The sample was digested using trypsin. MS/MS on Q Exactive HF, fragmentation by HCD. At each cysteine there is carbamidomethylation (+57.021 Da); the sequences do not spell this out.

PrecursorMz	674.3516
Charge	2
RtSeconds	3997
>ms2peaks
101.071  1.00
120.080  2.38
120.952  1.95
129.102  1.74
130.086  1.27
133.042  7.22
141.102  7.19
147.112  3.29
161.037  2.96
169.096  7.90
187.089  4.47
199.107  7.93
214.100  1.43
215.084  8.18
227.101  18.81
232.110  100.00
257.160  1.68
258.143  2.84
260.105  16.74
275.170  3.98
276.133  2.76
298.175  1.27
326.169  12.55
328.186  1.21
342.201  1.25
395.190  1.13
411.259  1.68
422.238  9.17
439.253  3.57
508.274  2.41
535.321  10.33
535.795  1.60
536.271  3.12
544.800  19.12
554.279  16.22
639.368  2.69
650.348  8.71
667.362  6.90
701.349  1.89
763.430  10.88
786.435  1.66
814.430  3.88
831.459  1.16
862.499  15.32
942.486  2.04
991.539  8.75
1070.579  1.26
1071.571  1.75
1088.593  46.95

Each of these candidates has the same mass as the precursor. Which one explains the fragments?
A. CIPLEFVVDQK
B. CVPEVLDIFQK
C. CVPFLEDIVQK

B fits best. The b and y ions that match come to 2 for A, 11 for B and 6 for C.

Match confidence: 99%
Identified fragments:
- 101.07: immonium Q
- 120.08: immonium F
- 129.10: y1-H2O
- 130.09: y1-NH3
- 133.04: a1
- 147.11: y1
- 199.11: int. PE-CO
- 227.10: int. PE
- 232.11: a2
- 257.16: y2-H2O
- 258.14: y2-NH3
- 260.11: b2
- 275.17: y2
- 276.13: int. FQ
- 326.17: int. VPE
- 328.19: int. VLD
- 342.20: int. EVL
- 422.24: y3
- 439.25: int. PEVL
- 535.32: y4
- 535.80: y9-H2O²⁺
- 544.80: y9²⁺
- 554.28: int. PEVLD
- 650.35: y5
- 667.36: int. PEVLDI
- 763.43: y6
- 862.50: y7
- 991.54: y8
- 1070.58: y9-H2O
- 1071.57: y9-NH3
- 1088.59: y9